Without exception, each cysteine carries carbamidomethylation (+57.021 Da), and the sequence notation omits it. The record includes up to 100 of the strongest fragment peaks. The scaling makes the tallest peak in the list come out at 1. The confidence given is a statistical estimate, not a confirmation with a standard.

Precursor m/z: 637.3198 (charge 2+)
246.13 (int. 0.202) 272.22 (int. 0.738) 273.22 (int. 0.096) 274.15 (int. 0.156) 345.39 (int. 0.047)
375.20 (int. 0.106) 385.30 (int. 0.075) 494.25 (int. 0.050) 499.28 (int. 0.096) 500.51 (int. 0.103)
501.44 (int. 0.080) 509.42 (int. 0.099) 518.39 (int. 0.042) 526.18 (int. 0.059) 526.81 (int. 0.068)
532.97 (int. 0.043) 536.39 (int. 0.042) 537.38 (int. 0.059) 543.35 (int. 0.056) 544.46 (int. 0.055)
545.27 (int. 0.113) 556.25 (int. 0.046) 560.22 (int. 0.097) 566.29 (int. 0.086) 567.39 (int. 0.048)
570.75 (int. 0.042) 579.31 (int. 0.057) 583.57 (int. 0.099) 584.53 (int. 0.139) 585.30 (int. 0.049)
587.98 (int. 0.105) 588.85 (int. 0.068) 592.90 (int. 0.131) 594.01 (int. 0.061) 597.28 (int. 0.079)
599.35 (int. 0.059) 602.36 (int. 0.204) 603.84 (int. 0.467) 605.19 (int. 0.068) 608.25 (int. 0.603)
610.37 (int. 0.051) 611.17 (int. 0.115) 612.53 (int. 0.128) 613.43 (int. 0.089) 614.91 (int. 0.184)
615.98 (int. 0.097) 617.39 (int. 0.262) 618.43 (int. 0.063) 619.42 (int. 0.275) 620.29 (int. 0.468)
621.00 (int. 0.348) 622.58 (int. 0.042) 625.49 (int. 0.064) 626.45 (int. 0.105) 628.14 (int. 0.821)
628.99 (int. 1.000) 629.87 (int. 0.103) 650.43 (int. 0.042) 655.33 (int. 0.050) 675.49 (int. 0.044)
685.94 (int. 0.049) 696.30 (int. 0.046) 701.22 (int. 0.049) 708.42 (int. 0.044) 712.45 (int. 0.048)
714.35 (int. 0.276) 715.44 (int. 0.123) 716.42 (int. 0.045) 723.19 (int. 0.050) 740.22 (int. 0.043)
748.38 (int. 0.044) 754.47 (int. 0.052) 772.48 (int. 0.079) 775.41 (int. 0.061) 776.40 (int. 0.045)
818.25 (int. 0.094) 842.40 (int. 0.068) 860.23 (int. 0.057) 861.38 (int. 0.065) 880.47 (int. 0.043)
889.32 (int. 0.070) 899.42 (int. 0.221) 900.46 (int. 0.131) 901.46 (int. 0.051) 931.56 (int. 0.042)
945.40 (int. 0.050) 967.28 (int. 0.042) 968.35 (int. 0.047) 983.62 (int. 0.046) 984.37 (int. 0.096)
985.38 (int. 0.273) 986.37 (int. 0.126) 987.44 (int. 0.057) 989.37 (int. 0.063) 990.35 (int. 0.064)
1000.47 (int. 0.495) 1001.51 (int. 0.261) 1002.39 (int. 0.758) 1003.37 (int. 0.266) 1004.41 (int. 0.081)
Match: CITGQSQNIPR
Assignment confidence: 99%
Close rivals: -
Modified residues: only the fixed ones
Theoretical neutral mass: 1272.6245 Da
Bonds covered: 7 of 10
Precursor neutral mass: 1272.625 Da
Stretches of unproven order: C1-I2, S6-Q7, P10-R11
Fragment annotation: a2 = 246.13; y2 = 272.22; b2 = 274.15; b3 = 375.20; y3 = 385.30; y4 = 499.28; b5 = 560.22; prec-18^2+ = 628.14; y6-18 = 696.30; y6 = 714.35; y6 13C = 715.44; b7 = 775.41; y7 = 842.40; a8 = 861.38; b8 = 889.32; y8 = 899.42; y8 13C = 900.46; b9-18 = 984.37; b9-17 = 985.38; b9-17 13C = 986.37; y9 = 1000.47; y9 13C = 1001.51; b9 = 1002.39; b9 13C = 1003.37

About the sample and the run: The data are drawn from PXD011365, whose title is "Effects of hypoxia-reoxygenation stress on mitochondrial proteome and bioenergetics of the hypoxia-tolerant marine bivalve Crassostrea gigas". Sample: Magallana gigas. Sample details: material: gill mitochondria; extract: phosphoprotein-enriched mitochondrial proteins. Proteins were proteolysed with trypsin. MS2 resolution: low (0.5 m/z tolerance).